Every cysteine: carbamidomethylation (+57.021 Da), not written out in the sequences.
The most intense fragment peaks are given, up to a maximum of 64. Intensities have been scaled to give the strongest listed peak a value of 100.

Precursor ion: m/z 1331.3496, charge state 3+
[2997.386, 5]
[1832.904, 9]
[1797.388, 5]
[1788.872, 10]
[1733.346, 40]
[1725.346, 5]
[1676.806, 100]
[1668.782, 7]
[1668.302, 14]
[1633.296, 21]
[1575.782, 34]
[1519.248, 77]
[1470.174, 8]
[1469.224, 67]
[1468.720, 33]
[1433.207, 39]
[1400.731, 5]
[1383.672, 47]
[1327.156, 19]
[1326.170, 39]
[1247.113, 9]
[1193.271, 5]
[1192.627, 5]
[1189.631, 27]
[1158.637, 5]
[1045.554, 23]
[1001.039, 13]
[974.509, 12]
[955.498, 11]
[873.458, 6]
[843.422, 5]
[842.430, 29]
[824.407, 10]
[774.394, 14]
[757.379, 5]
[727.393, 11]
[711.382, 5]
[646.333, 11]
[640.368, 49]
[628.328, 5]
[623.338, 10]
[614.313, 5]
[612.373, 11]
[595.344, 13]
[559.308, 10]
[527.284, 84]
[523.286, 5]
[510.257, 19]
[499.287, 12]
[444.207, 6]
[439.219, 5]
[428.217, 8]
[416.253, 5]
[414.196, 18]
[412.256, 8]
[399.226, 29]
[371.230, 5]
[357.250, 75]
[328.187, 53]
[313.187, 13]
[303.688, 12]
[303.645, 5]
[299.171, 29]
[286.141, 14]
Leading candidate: LDVAQISDITAVDSADTFERPIYAGNAIATVQSSDPIK (very strong)
Formula: C174H279N45O62; Theoretical neutral mass: 3991.0062 Da; Error: +5.2 ppm; Intensity explained: 89%; Backbone bonds with an ion: 23 of 37; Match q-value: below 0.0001; Order taken from the database: L1-V3, S14-A15, T17-E19, R20-A24, G25-A27, S34-D35, P36-K38
Labelled peaks:
mz,ion
357.250,y3
559.308,y5
646.333,y6
774.394,y7
873.458,y8
974.509,y9
1045.554,y10
523.286,y10 2+
1158.637,y11
1400.731,y14
1001.039,y19 2+
1189.631,y22 2+
1247.113,y23 2+
1326.170,y25 2+
1383.672,y26 2+
1433.207,y27 2+
1468.720,y28 2+
1519.248,y29 2+
1575.782,y30 2+
1633.296,y31 2+
1676.806,y32 2+
1733.346,y33 2+
1797.388,y34 2+
1832.904,y35 2+
328.187,b3
399.226,b4
527.284,b5
640.368,b6
727.393,b7
842.430,b8
955.498,b9
628.328,y6-H2O
757.379,y7-NH3
1668.302,y32-NH3 2+
1788.872,y34-NH3 2+
510.257,b5-NH3
623.338,b6-NH3
824.407,b8-H2O
499.287,a5
299.171,VAQ internal
313.187,AQI internal
412.256,VAQI internal
414.196,DVAQ internal
444.207,QISD internal
1469.224,y28 2+ 13C

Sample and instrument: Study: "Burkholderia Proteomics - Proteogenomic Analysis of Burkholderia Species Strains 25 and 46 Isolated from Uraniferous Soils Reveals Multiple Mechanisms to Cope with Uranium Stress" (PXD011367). Source organism: Burkholderia sp. H5.7(2011). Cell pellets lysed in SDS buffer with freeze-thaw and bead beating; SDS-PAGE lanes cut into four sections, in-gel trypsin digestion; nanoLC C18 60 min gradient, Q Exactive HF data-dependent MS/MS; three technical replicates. Cleaved with trypsin.